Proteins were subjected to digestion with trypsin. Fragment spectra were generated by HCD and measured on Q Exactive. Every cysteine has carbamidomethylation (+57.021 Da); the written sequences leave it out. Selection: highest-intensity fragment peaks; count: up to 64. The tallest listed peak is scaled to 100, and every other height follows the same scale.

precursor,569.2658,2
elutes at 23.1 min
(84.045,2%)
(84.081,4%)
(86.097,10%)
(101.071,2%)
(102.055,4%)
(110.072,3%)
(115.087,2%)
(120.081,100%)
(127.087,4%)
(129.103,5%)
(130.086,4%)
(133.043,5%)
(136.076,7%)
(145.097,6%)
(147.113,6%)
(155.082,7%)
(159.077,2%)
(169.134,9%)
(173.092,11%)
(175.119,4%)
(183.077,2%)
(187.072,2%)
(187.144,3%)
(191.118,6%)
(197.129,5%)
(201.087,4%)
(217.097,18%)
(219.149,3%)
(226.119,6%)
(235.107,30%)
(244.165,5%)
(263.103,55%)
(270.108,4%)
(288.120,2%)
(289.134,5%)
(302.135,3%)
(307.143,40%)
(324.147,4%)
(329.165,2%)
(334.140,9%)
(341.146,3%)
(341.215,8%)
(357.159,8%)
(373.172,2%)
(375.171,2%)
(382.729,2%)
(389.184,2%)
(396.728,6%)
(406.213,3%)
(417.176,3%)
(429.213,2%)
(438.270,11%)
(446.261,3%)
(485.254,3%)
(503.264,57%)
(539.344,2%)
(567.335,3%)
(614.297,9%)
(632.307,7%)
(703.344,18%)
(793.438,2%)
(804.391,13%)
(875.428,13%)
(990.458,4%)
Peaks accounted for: [(147.113, "y(1) +K"), (307.143, "y(2) +C"), (406.213, "y(3) +V"), (503.264, "y(4) +P"), (632.307, "y(5) +E"), (703.344, "y(6) +A"), (804.391, "y(7) +T"), (875.428, "y(8) +A"), (990.458, "y(9) +D"), (263.103, "b(2) +FD"), (334.140, "b(3) +A"), (129.103, "y(1)-18"), (130.086, "y(1)-17"), (289.134, "y(2)-18"), (389.184, "y(3)-17"), (485.254, "y(4)-18"), (614.297, "y(5)-18"), (429.213, "y(8)-18^2"), (417.176, "b(4)-18"), (235.107, "a(2)"), (145.097, "int AT-28"), (155.082, "int AT-18"), (159.077, "int DA-28"), (169.134, "int PV-28"), (173.092, "int AT"), (183.077, "int AE-18"), (187.072, "int DA"), (197.129, "int PV"), (201.087, "int AE"), (270.108, "int DAT-18"), (288.120, "int DAT"), (302.135, "int TAE"), (357.159, "int PVC"), (373.172, "int ATAE"), (84.045, "immonium E-18"), (84.081, "immonium K-17"), (102.055, "immonium E"), (120.081, "immonium F"), (133.043, "immonium C(cam)")]
Proposed peptide: FDATAEPVCK - secure
Elemental formula: C49H76N12O17S
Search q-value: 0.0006
Order not shown by the fragments: none